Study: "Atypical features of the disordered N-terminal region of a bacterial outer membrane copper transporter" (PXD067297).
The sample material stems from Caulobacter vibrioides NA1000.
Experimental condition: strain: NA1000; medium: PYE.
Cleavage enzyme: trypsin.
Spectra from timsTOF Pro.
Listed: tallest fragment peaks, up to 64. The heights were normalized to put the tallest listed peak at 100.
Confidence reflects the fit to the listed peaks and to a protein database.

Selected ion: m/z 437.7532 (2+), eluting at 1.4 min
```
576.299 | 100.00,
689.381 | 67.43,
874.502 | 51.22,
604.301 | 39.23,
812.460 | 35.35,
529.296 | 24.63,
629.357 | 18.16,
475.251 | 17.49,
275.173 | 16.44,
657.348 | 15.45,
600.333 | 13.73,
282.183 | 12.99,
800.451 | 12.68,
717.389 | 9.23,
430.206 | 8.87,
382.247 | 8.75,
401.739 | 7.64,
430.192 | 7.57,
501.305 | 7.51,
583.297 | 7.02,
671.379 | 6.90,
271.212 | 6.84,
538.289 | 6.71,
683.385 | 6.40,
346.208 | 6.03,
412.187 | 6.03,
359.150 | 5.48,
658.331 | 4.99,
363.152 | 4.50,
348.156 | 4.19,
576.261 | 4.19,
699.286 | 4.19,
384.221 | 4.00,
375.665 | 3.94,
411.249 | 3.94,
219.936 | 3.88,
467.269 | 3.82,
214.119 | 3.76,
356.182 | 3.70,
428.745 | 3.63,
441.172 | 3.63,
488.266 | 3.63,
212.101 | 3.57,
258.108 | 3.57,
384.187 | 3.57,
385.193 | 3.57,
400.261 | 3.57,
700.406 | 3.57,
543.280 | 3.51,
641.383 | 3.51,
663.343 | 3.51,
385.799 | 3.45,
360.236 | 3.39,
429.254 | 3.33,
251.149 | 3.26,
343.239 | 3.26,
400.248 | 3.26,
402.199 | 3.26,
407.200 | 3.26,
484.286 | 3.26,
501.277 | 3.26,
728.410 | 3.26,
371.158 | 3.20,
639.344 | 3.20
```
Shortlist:
* K[Carbamidomethyl]LTEAGAK, 80%
* [Carbamidomethyl]-KLTEAGAK, 10%
Localization is not certain.
Protein: Large ribosomal subunit protein bL12 (rplL, B8GZW2)
Taxon: Caulobacter vibrioides
Peak identities (top candidate): y3 at 275.173, y4 at 346.208, y5 at 475.251, y6 at 576.299, y7 at 689.381, b4 at 529.296, b5 at 600.333, b6 at 657.348, y7-H2O at 671.379, b2-NH3 at 282.183, b3-H2O at 382.247, b6-H2O at 639.344, b7-NH3²⁺ at 356.182, a2 at 271.212, a4 at 501.305, a6 at 629.357, prec-H2O²⁺ at 428.745, prec at 874.502, internal EAG at 258.108